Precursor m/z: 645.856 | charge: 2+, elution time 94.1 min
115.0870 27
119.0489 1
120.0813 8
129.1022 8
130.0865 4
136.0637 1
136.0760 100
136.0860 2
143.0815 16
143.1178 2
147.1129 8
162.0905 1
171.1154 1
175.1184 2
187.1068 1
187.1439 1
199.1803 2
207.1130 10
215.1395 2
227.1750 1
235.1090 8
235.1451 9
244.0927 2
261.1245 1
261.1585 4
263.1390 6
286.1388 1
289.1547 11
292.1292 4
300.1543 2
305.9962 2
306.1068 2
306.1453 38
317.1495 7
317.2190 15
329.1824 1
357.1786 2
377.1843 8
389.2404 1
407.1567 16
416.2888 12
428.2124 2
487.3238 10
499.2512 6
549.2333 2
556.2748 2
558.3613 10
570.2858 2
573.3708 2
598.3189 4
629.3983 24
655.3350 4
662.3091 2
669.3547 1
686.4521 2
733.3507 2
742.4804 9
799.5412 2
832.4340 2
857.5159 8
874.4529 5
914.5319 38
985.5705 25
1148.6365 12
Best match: (+43.01)-VYAGDIAAAVGLK
Conf.: 0.85
Not ruled out: something unlisted - 0.15
Modified residues: carbamylation on the N-terminus
Chemical formula: C58H95N15O18
Cleavages seen: 11 of 12
From protein: Elongation factor G (fusA, Q18CF4)
Residues: 367-379
Organism: Clostridioides difficile
Measured neutral mass: 1289.697 Da
Residues the ladder does not order: G11-L12
Annotation: 147.1129 = y1, 317.2190 = y3, 416.2888 = y4, 487.3238 = y5, 558.3613 = y6, 629.3983 = y7, 742.4804 = y8, 857.5159 = y9, 914.5319 = y10, 985.5705 = y11, 1148.6365 = y12, 143.0815 = b1, 306.1453 = b2, 377.1843 = b3, 549.2333 = b5, 662.3091 = b6, 733.3507 = b7, 129.1022 = y1-H2O, 130.0865 = y1-NH3, 115.0870 = a1, 207.1130 = int(YA-CO), 235.1090 = int(YA), 244.0927 = int(AGD), 286.1388 = int(GDI), 292.1292 = int(YAG), 300.1543 = int(DIA), 357.1786 = int(AGDI), 407.1567 = int(YAGD), 136.0760 = imm Y

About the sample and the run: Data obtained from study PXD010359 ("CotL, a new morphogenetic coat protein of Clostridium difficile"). The sample was obtained from Clostridioides difficile 630. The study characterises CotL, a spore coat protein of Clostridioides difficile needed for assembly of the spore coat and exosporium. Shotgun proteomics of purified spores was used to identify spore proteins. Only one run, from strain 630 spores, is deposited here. Recorded for this sample: strain: 630; material: spores; extract: total spore proteins, urea 8 M. Digestion enzyme: trypsin. MS instrument: Q Exactive HF | fragmentation: HCD.